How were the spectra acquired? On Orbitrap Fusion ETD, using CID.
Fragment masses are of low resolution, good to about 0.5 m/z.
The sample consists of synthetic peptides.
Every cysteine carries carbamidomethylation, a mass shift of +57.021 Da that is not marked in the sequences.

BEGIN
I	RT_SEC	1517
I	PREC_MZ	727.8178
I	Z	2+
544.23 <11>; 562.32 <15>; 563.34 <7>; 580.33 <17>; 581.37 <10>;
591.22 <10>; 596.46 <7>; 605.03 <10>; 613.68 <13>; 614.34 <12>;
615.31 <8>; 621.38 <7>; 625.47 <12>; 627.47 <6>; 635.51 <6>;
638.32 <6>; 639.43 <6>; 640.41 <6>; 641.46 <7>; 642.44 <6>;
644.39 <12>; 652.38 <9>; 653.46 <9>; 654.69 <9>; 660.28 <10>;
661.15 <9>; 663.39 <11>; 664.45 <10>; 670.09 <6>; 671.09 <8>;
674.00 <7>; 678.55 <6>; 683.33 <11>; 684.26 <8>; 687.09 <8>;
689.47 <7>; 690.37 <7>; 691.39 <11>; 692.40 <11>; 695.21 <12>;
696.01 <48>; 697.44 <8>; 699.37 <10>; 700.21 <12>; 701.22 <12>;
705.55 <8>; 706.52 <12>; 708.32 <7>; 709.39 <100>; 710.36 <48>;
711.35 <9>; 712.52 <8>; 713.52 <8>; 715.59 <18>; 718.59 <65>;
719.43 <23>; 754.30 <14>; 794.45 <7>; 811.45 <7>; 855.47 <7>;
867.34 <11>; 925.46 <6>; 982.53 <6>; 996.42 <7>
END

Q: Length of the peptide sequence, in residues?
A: Residue count: 11.

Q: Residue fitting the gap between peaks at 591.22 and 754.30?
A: Taking the difference yields 163.08, in agreement with tyrosine (Y), residue mass 163.06.

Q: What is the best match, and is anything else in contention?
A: LDETELYM(ox)CHK
Estimated confidence: almost certain

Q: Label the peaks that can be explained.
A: {"591.22": "y4", "754.30": "y5", "867.34": "y6", "996.42": "y7", "701.22": "b6", "683.33": "b6-H2O", "718.59": "precursor-H2O++"}

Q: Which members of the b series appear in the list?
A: b6.

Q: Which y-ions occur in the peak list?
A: y4, y5, y6 and y7.